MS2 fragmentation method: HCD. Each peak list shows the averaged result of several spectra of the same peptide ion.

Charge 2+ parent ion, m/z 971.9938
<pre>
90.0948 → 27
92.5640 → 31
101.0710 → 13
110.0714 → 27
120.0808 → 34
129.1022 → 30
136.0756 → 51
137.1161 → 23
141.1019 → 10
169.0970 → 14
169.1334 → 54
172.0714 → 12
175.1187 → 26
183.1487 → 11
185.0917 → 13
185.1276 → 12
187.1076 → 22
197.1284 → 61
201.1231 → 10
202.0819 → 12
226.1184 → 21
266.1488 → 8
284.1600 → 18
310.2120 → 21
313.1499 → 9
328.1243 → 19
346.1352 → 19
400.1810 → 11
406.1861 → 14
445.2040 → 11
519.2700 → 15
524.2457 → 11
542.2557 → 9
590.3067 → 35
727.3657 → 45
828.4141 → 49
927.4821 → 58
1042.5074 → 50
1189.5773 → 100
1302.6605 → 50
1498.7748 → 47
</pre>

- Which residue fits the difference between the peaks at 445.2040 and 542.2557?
  The interval measures 97.0517 and matches proline (P), residue mass 97.0528.

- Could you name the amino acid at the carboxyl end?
  The residue is arginine (R).

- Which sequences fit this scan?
  VSGNSPVIFDVTHALQCR
Probability correct: 99%

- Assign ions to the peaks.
  101.0710	imm(Q)
110.0714	imm(H)
120.0808	imm(F)
169.0970	b2-H2O+
169.1334	internal PV-CO
172.0714	internal GN
175.1187	y1+
185.0917	internal SP
185.1276	internal AL
187.1076	b2+
197.1284	internal PV
201.1231	internal VT
202.0819	internal NS
226.1184	b3-H2O+
266.1488	internal SPV-H2O
284.1600	internal SPV
310.2120	internal PVI
346.1352	internal SGNS
406.1861	y3+
445.2040	b5+
519.2700	y4+
524.2457	b6-H2O+
542.2557	b6+
590.3067	y5+
727.3657	y6+
828.4141	y7+
927.4821	y8+
1042.5074	y9+
1189.5773	y10+
1302.6605	y11+
1498.7748	y13+

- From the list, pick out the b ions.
  b2, b5 and b6.